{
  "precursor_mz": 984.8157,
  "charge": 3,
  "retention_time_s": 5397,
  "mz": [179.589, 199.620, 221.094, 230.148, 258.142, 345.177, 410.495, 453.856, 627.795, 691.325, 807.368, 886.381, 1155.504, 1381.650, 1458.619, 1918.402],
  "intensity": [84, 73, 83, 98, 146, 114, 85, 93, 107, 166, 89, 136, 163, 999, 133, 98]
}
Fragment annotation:
mz,ion
1381.650,y13
691.325,y13++
258.142,b2
345.177,b3
886.381,b8
1155.504,b11-H2O
230.148,a2
Proposed sequence: (+57.02)-SLSPEDAESLSVLSVPSPDTANQEPTPK
Estimated confidence: 0.35
Observed mass: 2951.425 Da

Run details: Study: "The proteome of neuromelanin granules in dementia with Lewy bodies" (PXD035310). Organism: Homo sapiens. Protease used: trypsin. Peptides were fragmented with HCD and the spectra were recorded on Orbitrap Fusion Lumos.